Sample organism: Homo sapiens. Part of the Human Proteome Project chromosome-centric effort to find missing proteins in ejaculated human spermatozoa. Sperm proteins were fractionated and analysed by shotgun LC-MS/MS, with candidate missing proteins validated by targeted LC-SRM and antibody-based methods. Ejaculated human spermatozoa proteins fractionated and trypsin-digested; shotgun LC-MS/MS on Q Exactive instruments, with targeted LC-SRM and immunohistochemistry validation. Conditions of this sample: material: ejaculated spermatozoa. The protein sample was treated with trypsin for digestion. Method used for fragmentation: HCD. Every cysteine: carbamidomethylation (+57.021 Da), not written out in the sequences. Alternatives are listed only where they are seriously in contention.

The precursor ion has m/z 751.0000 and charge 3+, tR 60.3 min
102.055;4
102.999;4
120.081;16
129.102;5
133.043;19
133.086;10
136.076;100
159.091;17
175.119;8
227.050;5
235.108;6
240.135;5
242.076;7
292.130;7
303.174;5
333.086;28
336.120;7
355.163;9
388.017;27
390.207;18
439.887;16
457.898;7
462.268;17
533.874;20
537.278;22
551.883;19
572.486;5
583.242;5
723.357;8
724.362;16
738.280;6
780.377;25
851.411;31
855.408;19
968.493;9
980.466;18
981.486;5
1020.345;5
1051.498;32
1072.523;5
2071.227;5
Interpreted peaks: y_1 = 175.119, y_2 = 303.174, y_3 = 390.207, y_4 = 537.278, y_5 = 723.357, y_6 = 780.377, y_7 = 851.411, y_8 = 980.466, y_9 = 1051.498, b_3 = 333.086, b_6 = 738.280, internal-AY = 235.108, internal-YQ = 292.130, E immonium = 102.055, F immonium = 120.081, C(cam) immonium = 133.043, Y immonium = 136.076, W immonium = 159.091, y_5 13C = 724.362
Matches:
1) DGCLYEVAYQAEAGWFSQR isolated at M+1 (prob. 0.70)
2) DGCLYEVAYQ(deam)AEAGWFSQR (prob. 0.20)
The 1 Da shift has two readings: isotope or deamidation.
Protein match: Nuclear pore complex protein Nup155 (NUP155, O75694)
Location: 232-250
Organism: Homo sapiens
Measured neutral mass: 2249.978 Da (M+1 peak)